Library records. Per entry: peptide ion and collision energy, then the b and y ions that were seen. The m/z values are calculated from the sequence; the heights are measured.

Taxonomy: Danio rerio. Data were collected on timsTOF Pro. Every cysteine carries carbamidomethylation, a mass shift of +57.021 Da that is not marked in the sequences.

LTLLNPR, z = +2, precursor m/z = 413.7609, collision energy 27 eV
<peaks>
215.139[11] (b(2))
272.172[7] (y(2))
328.223[6] (b(3))
386.215[49] (y(3))
499.299[100] (y(4))
612.383[83] (y(5))
713.430[42] (y(6))
</peaks>

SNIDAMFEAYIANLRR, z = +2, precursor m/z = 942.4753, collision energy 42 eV
<peaks>
202.082[34] (b(2))
315.166[15] (b(3))
430.193[85] (b(4))
444.304[23] (y(3))
501.230[100] (b(5))
558.347[59] (y(4))
629.384[67] (y(5))
632.271[75] (b(6))
742.468[33] (y(6))
779.339[39] (b(7))
908.382[33] (b(8))
976.569[59] (y(8))
979.419[16] (b(9))
1105.611[18] (y(9))
</peaks>

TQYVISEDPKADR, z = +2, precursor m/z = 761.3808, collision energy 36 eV
<peaks>
230.114[31] (b(2))
290.146[5] (y(2))
361.183[10] (y(3))
393.177[100] (b(3))
489.278[3] (y(4))
492.245[52] (b(4))
586.331[82] (y(5))
605.329[14] (b(5))
692.361[3] (b(6))
701.358[20] (y(6))
821.404[1] (b(7))
830.400[23] (y(7))
917.432[100] (y(8))
936.431[4] (b(8))
1030.516[90] (y(9))
1033.484[1] (b(9))
1129.585[32] (y(10))
1161.579[1] (b(10))
1232.616[1] (b(11))
1292.648[26] (y(11))
1347.643[1] (b(12))
</peaks>

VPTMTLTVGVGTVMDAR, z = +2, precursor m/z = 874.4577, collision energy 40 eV
<peaks>
246.156[100] (y(2))
298.176[62] (b(3))
361.183[85] (y(3))
429.217[65] (b(4))
492.223[15] (y(4))
530.264[73] (b(5))
591.292[50] (y(5))
643.348[72] (b(6))
692.340[45] (y(6))
744.396[27] (b(7))
749.361[82] (y(7))
843.464[24] (b(8))
848.429[61] (y(8))
900.486[42] (b(9))
905.451[45] (y(9))
999.554[62] (b(10))
1004.519[15] (y(10))
1056.576[73] (b(11))
1105.567[65] (y(11))
1218.651[28] (y(12))
1256.692[32] (b(13))
1450.739[50] (y(14))
1551.787[12] (y(15))
</peaks>

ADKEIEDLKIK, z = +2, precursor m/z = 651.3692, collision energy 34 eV
<peaks>
260.197[36] (y(2))
315.166[16] (b(3))
388.292[29] (y(3))
444.209[100] (b(4))
501.376[58] (y(4))
557.293[45] (b(5))
616.403[30] (y(5))
686.336[46] (b(6))
745.445[75] (y(6))
801.362[28] (b(7))
858.529[92] (y(7))
914.447[62] (b(8))
987.572[14] (y(8))
1042.542[25] (b(9))
1115.667[3] (y(9))
1155.626[17] (b(10))
</peaks>

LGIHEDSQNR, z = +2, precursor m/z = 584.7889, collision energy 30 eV
<peaks>
284.197[4] (b(3))
289.162[3] (y(2))
417.220[15] (y(3))
421.256[47] (b(4))
504.252[40] (y(4))
550.298[38] (b(5))
619.279[16] (y(5))
665.325[22] (b(6))
748.322[17] (y(6))
752.357[9] (b(7))
880.416[17] (b(8))
885.381[100] (y(7))
994.459[6] (b(9))
998.465[3] (y(8))
1055.486[10] (y(9))
</peaks>

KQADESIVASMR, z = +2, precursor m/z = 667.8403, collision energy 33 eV
<peaks>
257.161[59] (b(2))
306.159[100] (y(2))
328.198[69] (b(3))
393.191[39] (y(3))
443.225[73] (b(4))
464.229[99] (y(4))
563.297[83] (y(5))
572.267[73] (b(5))
659.299[27] (b(6))
676.381[13] (y(6))
763.413[62] (y(7))
772.384[46] (b(7))
871.452[61] (b(8))
892.456[34] (y(8))
942.489[14] (b(9))
1007.483[69] (y(9))
1078.520[15] (y(10))
1206.578[54] (y(11))
</peaks>

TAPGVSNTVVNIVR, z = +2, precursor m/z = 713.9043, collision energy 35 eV
<peaks>
274.187[67] (y(2))
327.166[64] (b(4))
387.271[86] (y(3))
426.235[88] (b(5))
501.314[58] (y(4))
600.383[96] (y(5))
627.310[26] (b(7))
699.451[78] (y(6))
728.357[50] (b(8))
800.499[74] (y(7))
914.542[33] (y(8))
926.494[13] (b(10))
1001.574[100] (y(9))
1100.642[13] (y(10))
1157.664[12] (y(11))
1254.716[61] (y(12))
</peaks>

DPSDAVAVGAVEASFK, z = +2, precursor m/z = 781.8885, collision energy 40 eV
<peaks>
213.087[12] (b(2))
294.181[11] (y(2))
300.119[14] (b(3))
381.213[16] (y(3))
415.146[63] (b(4))
452.250[21] (y(4))
486.183[100] (b(5))
581.293[17] (y(5))
585.251[32] (b(6))
656.289[49] (b(7))
680.361[12] (y(6))
751.398[6] (y(7))
755.357[25] (b(8))
808.420[35] (y(8))
812.378[15] (b(9))
883.416[5] (b(10))
907.488[11] (y(9))
978.525[25] (y(10))
1077.594[6] (y(11))
1148.631[6] (y(12))
1263.658[3] (y(13))
1350.690[4] (y(14))
</peaks>

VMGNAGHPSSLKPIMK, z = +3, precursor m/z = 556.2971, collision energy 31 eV
<peaks>
231.116[8] (b(2))
278.153[44] (y(2))
288.138[26] (b(3))
391.237[10] (y(3))
408.754[13] (y(7)++)
452.270[13] (y(8)++)
488.290[100] (y(4))
500.797[21] (y(9)++)
569.326[13] (y(10)++)
590.301[25] (b(12)++)
597.837[9] (y(11)++)
616.385[37] (y(5))
633.355[32] (y(12)++)
667.298[7] (b(7))
690.377[11] (y(13)++)
695.369[9] (b(14)++)
718.888[29] (y(14)++)
729.469[8] (y(6))
764.351[22] (b(8))
784.408[82] (y(15)++)
816.501[18] (y(7))
903.533[7] (y(8))
938.415[3] (b(10))
1000.586[16] (y(9))
1137.645[3] (y(10))
1194.666[8] (y(11))
1265.703[3] (y(12))
</peaks>

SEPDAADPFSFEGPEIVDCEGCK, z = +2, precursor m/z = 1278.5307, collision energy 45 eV
<peaks>
307.143[81] (y(2))
364.165[100] (y(3))
429.162[31] (b(4))
493.208[23] (y(4))
500.199[31] (b(5))
571.236[58] (b(6))
653.238[28] (y(5))
686.263[40] (b(7))
768.265[40] (y(6))
867.333[42] (y(7))
980.418[23] (y(8))
1017.416[48] (b(10))
1164.484[12] (b(11))
1263.534[35] (y(11))
1293.527[30] (b(12))
1350.548[23] (b(13))
</peaks>